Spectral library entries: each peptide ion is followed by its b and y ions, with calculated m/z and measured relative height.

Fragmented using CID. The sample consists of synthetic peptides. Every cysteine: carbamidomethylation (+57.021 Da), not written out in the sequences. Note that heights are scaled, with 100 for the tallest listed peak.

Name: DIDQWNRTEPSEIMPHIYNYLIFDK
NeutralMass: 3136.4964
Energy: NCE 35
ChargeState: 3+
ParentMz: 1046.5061
MZ	I (%)	Annotation
344.145	2.1	b3
399.723	2.1	y6^2
409.208	18.1	y3
472.204	2.1	b4
515.241	2.1	b8^2
522.292	9.6	y4
538.277	3.2	y8^2
579.762	3.2	b9^2
628.289	3.2	b10^2
635.376	7.4	y5
658.283	3.2	b5
663.348	28.7	y10^2
711.874	69.1	y11^2
736.326	22.3	b12^2
772.326	3.2	b6
777.395	14.9	y12^2
792.868	14.9	b13^2
798.440	9.6	y6
833.937	10.6	y13^2
858.388	14.9	b14^2
898.458	8.5	y14^2
906.915	7.4	b15^2
912.483	18.1	y7
928.427	10.6	b7
941.974	5.3	y15^2
975.444	31.9	b16^2
990.500	54.2	y16^2
1029.475	34.0	b8
1031.986	14.9	b17^2
1075.546	44.7	y8
1105.546	3.2	y18^2
1113.518	14.9	b18^2
1158.517	70.2	b9
1170.539	12.8	b19^2
1183.596	2.1	y19^2
1188.630	34.0	y9
1240.618	2.1	y20^2
1252.071	19.2	b20^2
1255.570	1.1	b10
1308.613	47.9	b21^2
1325.689	18.1	y10
1333.657	7.4	y21^2
1342.602	3.2	b11
1365.155	13.8	b22^2
1422.742	100.0	y11
1438.689	19.2	b23^2
1471.645	26.6	b12
1496.203	31.9	b24^2
1553.782	12.8	y12
1584.729	20.2	b13
1666.866	3.2	y13
1715.769	45.8	b14
1979.994	1.1	y16
END

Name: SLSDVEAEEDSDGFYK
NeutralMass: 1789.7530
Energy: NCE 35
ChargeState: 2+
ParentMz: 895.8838
MZ	I (%)	Annotation
288.155	2.0	b3
310.176	13.0	y2
403.182	8.0	b4
457.245	7.0	y3
502.251	21.0	b5
514.266	23.0	y4
629.293	21.0	y5
631.293	23.0	b6
694.796	3.0	y12^2
702.330	22.0	b7
716.325	27.0	y6
795.826	44.0	y14^2
831.352	72.0	y7
852.368	2.0	y15^2
960.395	89.0	y8
1075.443	21.0	b10
1089.437	75.0	y9
1160.474	100.0	y10
1162.475	17.0	b11
1277.502	16.0	b12
1289.517	92.0	y11
1334.523	6.0	b13
1388.585	13.0	y12
1481.591	21.0	b14
1503.612	6.0	y13
1590.644	9.0	y14
1644.655	15.0	b15
END

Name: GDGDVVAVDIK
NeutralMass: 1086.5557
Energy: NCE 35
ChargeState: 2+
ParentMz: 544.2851
MZ	I (%)	Annotation
173.056	4.0	b2
230.077	2.0	b3
260.197	23.0	y2
345.104	14.0	b4
372.237	4.0	y7^2
375.224	45.0	y3
429.750	3.0	y8^2
444.173	55.0	b5
458.261	5.0	y9^2
474.292	24.0	y4
515.774	43.0	y10^2
614.278	11.0	b7
644.398	100.0	y6
713.346	25.0	b8
743.466	23.0	y7
828.373	18.0	b9
858.493	4.0	y8
915.515	11.0	y9
941.457	14.0	b10
END